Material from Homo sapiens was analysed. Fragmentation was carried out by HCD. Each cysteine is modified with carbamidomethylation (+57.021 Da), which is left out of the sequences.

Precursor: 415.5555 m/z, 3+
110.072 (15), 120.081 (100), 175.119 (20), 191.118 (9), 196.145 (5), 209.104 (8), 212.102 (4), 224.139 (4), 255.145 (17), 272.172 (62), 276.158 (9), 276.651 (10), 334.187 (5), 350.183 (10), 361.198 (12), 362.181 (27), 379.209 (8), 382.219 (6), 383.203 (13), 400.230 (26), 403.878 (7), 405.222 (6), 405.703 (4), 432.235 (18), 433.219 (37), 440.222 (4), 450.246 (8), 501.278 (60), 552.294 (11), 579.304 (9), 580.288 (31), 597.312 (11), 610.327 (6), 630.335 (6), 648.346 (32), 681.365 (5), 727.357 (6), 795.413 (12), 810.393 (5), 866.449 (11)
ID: QIHAFFTQPR 0.99
Modified residues: none
Calculated mass: 1243.6462 Da
Intensity explained: 85%
Protein's organism: Homo sapiens
Observed mass: 1243.645 Da
Stretches of unproven order: Q1-H3
Annotated peaks: 120.081 is immonium F, 272.172 is y2, 501.278 is y4, 433.219 is b4-NH3, 648.346 is y5, 580.288 is b5-NH3, 362.181 is b3-NH3, 400.230 is y3, 175.119 is y1, 432.235 is b4-H2O, 255.145 is y2-NH3, 110.072 is immonium H, 383.203 is y3-NH3, 795.413 is y6, 361.198 is b3-H2O, 597.312 is b5, 866.449 is y7, 579.304 is b5-H2O, 450.246 is b4, 379.209 is b3, 209.104 is internal HA, 382.219 is y3-H2O, 630.335 is y5-H2O, 727.357 is b6-NH3, 224.139 is b2-H2O